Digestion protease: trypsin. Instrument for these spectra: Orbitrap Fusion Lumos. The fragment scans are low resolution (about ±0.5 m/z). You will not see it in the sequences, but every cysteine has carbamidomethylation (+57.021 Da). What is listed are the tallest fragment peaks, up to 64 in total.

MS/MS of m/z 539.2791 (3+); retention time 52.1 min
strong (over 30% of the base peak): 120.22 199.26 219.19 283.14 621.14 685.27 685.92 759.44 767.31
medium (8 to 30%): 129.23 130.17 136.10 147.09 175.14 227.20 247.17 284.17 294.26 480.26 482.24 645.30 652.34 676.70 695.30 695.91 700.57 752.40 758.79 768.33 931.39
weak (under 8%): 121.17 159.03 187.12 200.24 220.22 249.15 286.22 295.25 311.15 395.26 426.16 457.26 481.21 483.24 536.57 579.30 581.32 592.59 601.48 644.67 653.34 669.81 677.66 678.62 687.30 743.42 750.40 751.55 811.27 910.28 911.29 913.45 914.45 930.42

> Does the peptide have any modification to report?
None.

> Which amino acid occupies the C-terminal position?
The residue is lysine (K).

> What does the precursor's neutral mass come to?
Mass (neutral) 1614.815 Da, computed as (m/z − 1.00728) × 3.

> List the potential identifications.
1. ILTSENNHQVWFK (very high)

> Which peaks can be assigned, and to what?
- y1 +K, 147.09
- y2 +F, 294.26
- y3 +W, 480.26
- y4 +V, 579.30
- y9^2, 601.48
- y10^2 +S, 645.30
- y11^2 +T, 695.30
- b2 +IL, 227.20
- y1-H2O, 129.23
- y1-NH3, 130.17
- a2, 199.26
- immonium F, 120.22
- immonium W, 159.03
- y3+i, 481.21

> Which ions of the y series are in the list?
y1, y2, y3, y4, y9, y10 and y11.

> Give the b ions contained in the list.
b2.

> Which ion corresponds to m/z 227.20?
The peak at m/z 227.20 is b2: the first 2 residues (IL), charge 1+.